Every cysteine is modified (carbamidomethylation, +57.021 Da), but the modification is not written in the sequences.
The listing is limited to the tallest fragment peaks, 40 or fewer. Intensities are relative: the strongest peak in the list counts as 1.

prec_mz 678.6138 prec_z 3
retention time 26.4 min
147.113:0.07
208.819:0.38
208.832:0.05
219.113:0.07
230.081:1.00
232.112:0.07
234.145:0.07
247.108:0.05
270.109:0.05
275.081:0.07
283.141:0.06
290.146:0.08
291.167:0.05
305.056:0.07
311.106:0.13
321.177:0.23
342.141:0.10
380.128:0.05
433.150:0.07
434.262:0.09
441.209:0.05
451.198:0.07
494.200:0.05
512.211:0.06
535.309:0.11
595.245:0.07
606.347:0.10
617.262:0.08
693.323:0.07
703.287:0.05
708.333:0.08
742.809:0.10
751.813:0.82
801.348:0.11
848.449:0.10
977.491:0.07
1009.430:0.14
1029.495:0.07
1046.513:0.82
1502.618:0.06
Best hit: ASNCVPGDSHSNDLECSGK
Confidence in the match: 99%
Close rivals: nothing close
Chemical formula: C78H124N26O34S2; Theoretical neutral mass: 2032.8215 Da; Error: -0.9 ppm; Cleavages seen: 9 of 18; Taxon: Mus musculus
Marked peaks: y1 at 147.113; y3 at 291.167; y4 at 451.198; y6 at 693.323; y9 at 1009.430; y11++ at 617.262; y13++ at 703.287; y14 at 1502.618; y14++ at 751.813; y15++ at 801.348; b4 at 433.150; y14-H2O++ at 742.809; internal PGD at 270.109; internal PGDSH at 494.200

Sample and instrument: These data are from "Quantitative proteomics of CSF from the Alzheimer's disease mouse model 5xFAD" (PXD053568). This sample is of Mus musculus origin. Enzyme: trypsin. Instrument = Q Exactive HF; fragmentation = HCD.